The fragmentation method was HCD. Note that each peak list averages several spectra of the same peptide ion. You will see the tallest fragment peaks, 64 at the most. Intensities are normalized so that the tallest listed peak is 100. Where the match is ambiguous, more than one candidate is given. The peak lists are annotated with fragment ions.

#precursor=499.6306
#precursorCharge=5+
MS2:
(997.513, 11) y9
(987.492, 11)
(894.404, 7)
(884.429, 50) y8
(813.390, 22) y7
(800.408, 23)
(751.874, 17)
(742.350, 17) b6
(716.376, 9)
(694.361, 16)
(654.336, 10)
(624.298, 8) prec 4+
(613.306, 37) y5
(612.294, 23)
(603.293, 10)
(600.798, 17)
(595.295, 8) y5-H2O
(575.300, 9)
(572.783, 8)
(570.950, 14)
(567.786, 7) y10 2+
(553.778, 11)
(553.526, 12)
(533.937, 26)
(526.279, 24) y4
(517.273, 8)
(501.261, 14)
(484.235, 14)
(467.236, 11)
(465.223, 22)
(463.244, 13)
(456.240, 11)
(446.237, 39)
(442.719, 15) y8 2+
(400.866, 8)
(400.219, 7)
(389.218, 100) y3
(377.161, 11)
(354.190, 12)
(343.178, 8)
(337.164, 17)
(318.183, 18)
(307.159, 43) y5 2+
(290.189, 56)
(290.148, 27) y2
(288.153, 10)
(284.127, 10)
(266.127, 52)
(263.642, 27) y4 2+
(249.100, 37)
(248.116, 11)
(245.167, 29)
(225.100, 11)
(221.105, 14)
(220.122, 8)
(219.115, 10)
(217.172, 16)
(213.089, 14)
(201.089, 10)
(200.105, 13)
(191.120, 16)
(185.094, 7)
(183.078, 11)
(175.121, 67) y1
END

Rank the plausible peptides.
VFTEHQPDC(cam)VM(ox)HLAAESHVDR, 0.95

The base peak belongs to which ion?
The peak at m/z 389.218 is y3: the last 3 residues (VDR), charge 1+.

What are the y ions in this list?
y1, y2, y3, y4, y5, y7, y8, y9 and y10.

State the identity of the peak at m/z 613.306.
m/z 613.306, ion y5, the last 5 residues (SHVDR), charge 1+.